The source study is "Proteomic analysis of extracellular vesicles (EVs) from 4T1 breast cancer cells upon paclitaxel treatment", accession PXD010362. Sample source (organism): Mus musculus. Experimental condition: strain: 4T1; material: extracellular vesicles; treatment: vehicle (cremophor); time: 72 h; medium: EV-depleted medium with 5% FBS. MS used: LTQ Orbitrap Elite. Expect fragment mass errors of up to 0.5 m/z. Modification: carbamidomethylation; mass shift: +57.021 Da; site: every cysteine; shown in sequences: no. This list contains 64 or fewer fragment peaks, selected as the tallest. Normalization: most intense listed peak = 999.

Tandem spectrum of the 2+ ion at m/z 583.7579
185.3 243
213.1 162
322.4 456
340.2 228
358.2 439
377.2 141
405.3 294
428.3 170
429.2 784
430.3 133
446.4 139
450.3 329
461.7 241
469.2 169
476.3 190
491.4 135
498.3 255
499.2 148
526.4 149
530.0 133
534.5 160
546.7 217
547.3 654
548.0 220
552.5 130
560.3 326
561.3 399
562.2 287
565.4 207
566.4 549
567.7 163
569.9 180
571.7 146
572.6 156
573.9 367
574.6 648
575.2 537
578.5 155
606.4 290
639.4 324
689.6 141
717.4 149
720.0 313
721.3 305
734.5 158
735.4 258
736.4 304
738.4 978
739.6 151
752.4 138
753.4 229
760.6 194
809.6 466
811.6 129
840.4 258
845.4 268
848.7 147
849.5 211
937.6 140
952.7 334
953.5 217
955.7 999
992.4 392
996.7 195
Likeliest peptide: [-17.0265]-CTLACQQFR
Est. probability: 0.99
PTMs: ammonia loss on the N-terminus
Monoisotopic mass: 1165.5008 Da
Precursor error: +0.3 ppm
Share of listed intensity explained: 32%
Protein's organism: Mus musculus
Observed mass: 1165.501 Da
Order not shown by the fragments: C1-L3
Assignments:
322.4  y2
340.2  b3-H2O
358.2  b3
405.3  y6++
429.2  b4
430.3  b4 13C
450.3  y3
574.6  prec-H2O++
578.5  y4
717.4  b6
738.4  y5
739.6  y5 13C
809.6  y6
845.4  b7
992.4  b8